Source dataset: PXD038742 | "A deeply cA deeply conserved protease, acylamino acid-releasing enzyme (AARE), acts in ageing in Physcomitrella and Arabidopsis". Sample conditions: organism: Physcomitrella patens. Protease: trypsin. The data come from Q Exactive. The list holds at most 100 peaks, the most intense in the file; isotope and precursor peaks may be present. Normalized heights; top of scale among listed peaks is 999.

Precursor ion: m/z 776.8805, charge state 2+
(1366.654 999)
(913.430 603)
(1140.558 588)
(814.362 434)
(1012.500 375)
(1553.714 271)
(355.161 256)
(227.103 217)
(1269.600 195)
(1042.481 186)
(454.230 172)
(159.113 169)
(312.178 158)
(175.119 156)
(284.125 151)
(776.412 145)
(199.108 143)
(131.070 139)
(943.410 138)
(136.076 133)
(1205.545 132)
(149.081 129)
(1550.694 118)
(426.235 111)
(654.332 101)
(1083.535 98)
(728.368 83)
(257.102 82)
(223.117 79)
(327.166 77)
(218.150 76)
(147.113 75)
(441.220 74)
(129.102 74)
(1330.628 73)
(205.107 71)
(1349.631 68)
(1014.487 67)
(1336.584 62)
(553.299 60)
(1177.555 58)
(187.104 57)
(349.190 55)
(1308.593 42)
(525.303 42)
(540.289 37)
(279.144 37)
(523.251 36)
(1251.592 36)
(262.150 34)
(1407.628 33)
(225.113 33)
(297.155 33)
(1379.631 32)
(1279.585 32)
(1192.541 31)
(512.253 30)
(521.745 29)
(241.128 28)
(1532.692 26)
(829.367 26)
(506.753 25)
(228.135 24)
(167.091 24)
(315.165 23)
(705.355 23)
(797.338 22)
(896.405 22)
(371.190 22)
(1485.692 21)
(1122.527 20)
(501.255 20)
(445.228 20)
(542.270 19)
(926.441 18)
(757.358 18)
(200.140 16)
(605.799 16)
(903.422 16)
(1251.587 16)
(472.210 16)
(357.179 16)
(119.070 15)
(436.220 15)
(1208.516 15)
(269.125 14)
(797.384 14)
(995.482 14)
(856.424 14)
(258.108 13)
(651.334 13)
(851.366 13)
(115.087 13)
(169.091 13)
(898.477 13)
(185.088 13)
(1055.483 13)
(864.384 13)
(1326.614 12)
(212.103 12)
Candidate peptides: {"SVPEGAVVC[Carbamidomethyl]NVEHR": "very strong, 99%"}
Modified residues: carbamidomethylation on C9 | Calculated mass: 1551.7464 Da | Mass error: +0.0 ppm | Bonds covered: 12 of 13 | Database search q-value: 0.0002 | Observed mass: 1551.746 Da | Order taken from the database: S1-V2
Fragment annotation:
- y12, 1366.654
- y7, 913.430
- y10, 1140.558
- y6, 814.362
- y8, 1012.500
- int(PEGA), 355.161
- int(PE), 227.103
- y11, 1269.600
- int(PEGAV), 454.230
- a2, 159.113
- y2, 312.178
- y1, 175.119
- int(PEG), 284.125
- int(PE-CO), 199.108
- y5, 654.332
- y9, 1083.535
- y3, 441.220
- y12-NH3, 1349.631
- int(PEGAVV), 553.299
- y4, 540.289
- b6-H2O, 523.251
- y11-H2O, 1251.592
- y8++, 506.753
- int(GAV), 228.135
- y6-NH3, 797.338
- y7-NH3, 896.405
- y9++, 542.270
- int(EGAV), 357.179
- y8-NH3, 995.482
- int(EGA), 258.108